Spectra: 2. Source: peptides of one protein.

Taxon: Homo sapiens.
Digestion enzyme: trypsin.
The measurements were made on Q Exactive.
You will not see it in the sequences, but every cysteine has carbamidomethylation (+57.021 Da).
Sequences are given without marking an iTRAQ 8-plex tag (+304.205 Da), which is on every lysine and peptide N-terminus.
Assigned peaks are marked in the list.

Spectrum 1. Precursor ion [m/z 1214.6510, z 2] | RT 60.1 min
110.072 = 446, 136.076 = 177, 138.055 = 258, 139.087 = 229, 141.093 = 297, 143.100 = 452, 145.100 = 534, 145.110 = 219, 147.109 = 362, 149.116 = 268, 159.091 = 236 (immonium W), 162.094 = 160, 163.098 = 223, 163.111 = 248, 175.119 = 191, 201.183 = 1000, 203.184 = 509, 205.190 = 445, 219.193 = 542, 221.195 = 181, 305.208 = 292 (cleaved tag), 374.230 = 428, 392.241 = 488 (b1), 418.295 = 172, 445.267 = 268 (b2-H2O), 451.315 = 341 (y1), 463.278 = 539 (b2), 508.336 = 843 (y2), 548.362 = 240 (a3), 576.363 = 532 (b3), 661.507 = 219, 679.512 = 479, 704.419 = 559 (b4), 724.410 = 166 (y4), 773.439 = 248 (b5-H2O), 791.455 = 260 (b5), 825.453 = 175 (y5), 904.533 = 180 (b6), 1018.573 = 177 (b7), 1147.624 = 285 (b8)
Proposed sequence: SALQSINEWAAQTTDGK (high, 99%)

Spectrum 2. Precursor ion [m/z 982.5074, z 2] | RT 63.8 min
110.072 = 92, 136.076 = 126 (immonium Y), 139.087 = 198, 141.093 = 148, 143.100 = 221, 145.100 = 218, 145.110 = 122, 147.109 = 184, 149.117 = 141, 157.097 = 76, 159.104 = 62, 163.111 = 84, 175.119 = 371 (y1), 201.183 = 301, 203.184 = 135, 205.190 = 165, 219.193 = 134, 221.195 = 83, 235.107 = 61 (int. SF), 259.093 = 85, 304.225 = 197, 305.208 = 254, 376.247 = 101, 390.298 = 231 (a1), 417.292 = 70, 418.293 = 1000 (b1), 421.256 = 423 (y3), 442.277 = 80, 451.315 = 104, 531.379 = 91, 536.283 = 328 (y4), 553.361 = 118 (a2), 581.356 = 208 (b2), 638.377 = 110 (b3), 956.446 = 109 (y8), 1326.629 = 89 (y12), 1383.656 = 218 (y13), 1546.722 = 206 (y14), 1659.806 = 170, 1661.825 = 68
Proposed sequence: LYGPSSVSFADDFVR (high, 99%)

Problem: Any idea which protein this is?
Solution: Serpin H1 (SERPINH1, P50454).

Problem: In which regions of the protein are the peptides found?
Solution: LYGPSSVSFADDFVR (134-148), SALQSINEWAAQTTDGK (168-184).

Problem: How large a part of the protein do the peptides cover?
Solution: The covered part amounts to 32 of 418 residues (8%).